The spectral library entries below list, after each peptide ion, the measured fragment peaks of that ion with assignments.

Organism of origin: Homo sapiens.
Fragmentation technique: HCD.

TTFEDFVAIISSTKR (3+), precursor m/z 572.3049
120.081 78 Imm-F
121.044 2
126.521 2
129.102 5
130.064 5
130.086 59
132.102 5
133.086 3
136.075 5
138.286 2
141.101 3
157.097 24
157.133 4
159.075 4
166.779 3
175.106 53 a2
175.119 14 y1
185.091 11 b2-H2O
203.102 53 b2
221.129 12 int. TF-CO
235.106 9 int. DF-CO
249.123 25 int. TF
263.101 9 int. DF
277.117 22 int. FE
287.140 4
301.360 4
312.261 4
332.158 9 b3-H2O
346.207 6 y6++
362.170 16 int. DFV
392.144 50 int. FED
404.260 5 y3
433.206 8 int. DFVA
491.292 18 y4
511.220 19
512.924 4
539.210 10 int. FEDF
578.323 92 y5
618.846 7 y11++
619.852 7
683.365 35 y12++
691.407 100 y6
709.318 7
756.900 33 y13++
804.494 53 y7
875.528 93 y8
974.599 29 y9
975.588 9
1236.684 16 y11
1527.213 7
Posterior probability: 0.99

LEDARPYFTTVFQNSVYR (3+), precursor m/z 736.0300
101.071 8 Imm-Q
102.055 7 Imm-E
120.081 100 Imm-F
129.102 12
130.086 7
134.994 6
136.076 57 Imm-Y
147.112 20
165.102 7
169.098 10
170.774 5
175.120 41 y1
178.053 8
185.092 9
210.026 8
210.657 5
212.102 7
215.139 21 a2
218.428 6
226.082 9
226.119 5
229.120 5
229.155 29
233.128 20 int. PY-CO
243.134 21 b2
261.123 6 int. PY
268.166 7
274.188 5
276.135 21 int. FQ
321.157 9 y2-NH3
328.060 10
338.182 11 y2
344.147 8
345.085 9
474.130 18
515.291 6
524.282 20 y4
546.325 21
580.288 7
585.297 10 b5
621.310 6 y5-NH3
638.328 54 y5
664.813 18
665.807 7
681.842 5
684.790 6
732.405 25
749.361 11 y6-NH3
766.383 41 y6
831.475 8
845.415 19 b7
896.442 17 y7-NH3
913.454 78 y7
916.444 7 y15-NH3++
925.459 6
992.464 8 b8
993.497 6
999.558 28
1012.514 8 y8
1113.576 9 y9
1176.578 11 b10-H2O
1265.633 19
1759.847 6
2257.442 6
Posterior probability: 0.90

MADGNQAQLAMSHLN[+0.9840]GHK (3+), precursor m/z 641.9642
136.076 10
147.112 20 y1
158.063 7
175.089 100 a2
195.087 11 int. GH
200.102 17 int. QA
203.084 51 b2
226.081 7
228.134 8
243.108 8 int. NQ
255.079 9
284.171 7 y2
287.097 13 int. DGN
304.125 7
306.153 7
311.134 7
313.186 9 int. AQL
318.111 16 b3
341.191 36 y3
398.128 8
409.213 7
415.155 10 int. DGNQ
438.209 18 y4-H2O
452.140 7
456.218 52 y4
469.168 9
486.194 10
498.240 13 y9++
534.296 19
551.295 9
554.781 13 y10++
569.298 20 y5
600.207 8 b6-NH3
609.806 8 y11-H2O++
610.303 13 y11-NH3++
618.806 8 y11++
619.309 8 y11++ M+1
632.305 8
632.803 8
654.328 21 y12++
655.314 9
701.342 7
706.361 23 y6
709.344 8 y13-H2O++
709.842 16 y13-NH3++
718.358 7 y13++
718.856 7 y13++ M+1
775.377 17 y14++
793.391 34 y7
803.892 19 y15++
852.399 16 y16-H2O++
861.399 33 y16++
887.915 8 y17-H2O++
888.416 9 y17-NH3++
896.919 23 y17++
924.436 26 y8
977.458 13 y9-H2O
995.469 53 y9
1090.536 9 y10-H2O
1108.557 34 y10
1218.598 7 y11-H2O
1219.596 13 y11-NH3
1236.608 14 y11
1307.646 17 y12
Posterior probability: 0.99

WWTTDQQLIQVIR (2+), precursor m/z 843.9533
120.081 7
127.086 3
129.102 3
130.065 19
132.080 4
136.075 3
147.112 2
159.091 34 Imm-W
169.075 3
170.060 8
175.118 15 y1
203.102 3 int. TT
214.097 62
228.111 3
229.118 4
283.121 3
286.154 3
288.202 12 y2
300.152 3
328.142 4
345.171 38 a2
356.138 16
357.152 4
358.158 4
373.164 26 b2
387.269 17 y3
457.223 3
474.212 9 b3
500.216 5
510.254 3
515.329 45 y4
528.271 3
557.237 3
615.392 11
628.411 28 y5
660.340 13
718.373 3
733.394 2
736.381 78
741.495 28 y6
790.370 4
799.905 3
833.915 4
834.411 14
835.427 3 p-NH3++
869.555 22 y7
877.448 3
931.460 3
932.425 9
949.451 63
980.588 3 y8-NH3
981.589 3 y8-NH3 M+1
997.606 24 y8
1059.490 3 b8
1108.565 2
1112.646 17 y9
1154.533 4
1155.521 4
1213.688 33 y10
1298.705 4
1314.732 100 y11
1458.715 3
1497.114 3
1500.841 3
Posterior probability: 0.99

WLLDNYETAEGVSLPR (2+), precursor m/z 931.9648
129.102 7
130.065 6
136.076 3 Imm-Y
155.081 3
159.091 15 Imm-W
170.059 3
175.118 6 y1
185.128 6
198.126 3
200.142 10
226.118 27
227.154 3
255.148 31 y2-NH3
256.107 3
272.174 100 y2
283.141 14
300.170 50 b2
339.201 3
340.162 10
343.160 8 int. LDN
368.232 6 y3-NH3
385.255 11 y3
413.253 3 b3
472.287 32 y4
511.255 8
528.280 8 b4
571.354 6 y5
597.298 12
599.310 5
625.295 9 b5-NH3
626.298 9
628.376 35 y6
757.420 24 y7
760.367 6
773.879 3
786.906 5
788.361 10 b6-NH3
807.433 6
828.454 30 y8
830.419 11 y15-NH3++
922.958 7 p-H2O++
923.461 16
929.503 51 y9
934.470 7
952.448 5
1023.049 6
1023.517 3
1040.531 6 y10-H2O
1058.546 56 y10
1065.522 11
1136.543 11
1207.588 18
1221.605 31 y11
1264.620 10
1279.726 6
1321.631 24
1335.650 30 y12
1433.666 6
1434.695 6
1450.676 41 y13
1501.793 8
1546.732 6 y14-NH3
1563.757 42 y14
1676.815 5
Posterior probability: 0.99

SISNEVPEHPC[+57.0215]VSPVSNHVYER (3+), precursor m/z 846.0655
174.131 5
175.119 5 y1
185.128 5
201.123 28 b2
202.082 11 int. SN
216.097 4 int. NE-CO
244.092 4 int. NE
288.154 5 b3
314.171 16
317.218 21
331.123 28 int. SNE
364.159 19 int. PEH
384.186 4 b4-H2O
418.264 20
419.268 21
430.192 9 int. SNEV
442.265 4
455.228 5
467.222 9 y3
511.296 4
513.232 5 b5-H2O
514.218 5 b5-NH3
531.240 16 b5
531.347 14
532.349 17
550.774 9 y9++
555.347 4
566.296 5 y4
568.316 16
585.319 12
586.325 25
636.296 4
636.968 4
654.400 5
661.395 11
671.421 11
681.397 11
699.410 13
772.366 23 y13++
774.356 4
779.360 4 y20+++
779.690 14
780.370 5
817.395 5 y6
827.509 20
831.888 10 y14-H2O++
833.381 5
840.901 13 y14++
904.430 11 y7
953.945 78 y16++
954.445 100 y16++ M+1
955.936 5
1003.478 28 y8
1068.505 8
1069.494 5
1100.548 24 y9
1125.015 18 y19++
1160.030 9 y20-NH3++
1161.027 10
1168.535 43 y20++
1187.604 16
1188.580 9
1315.708 11
1543.732 46 y13
Posterior probability: 0.99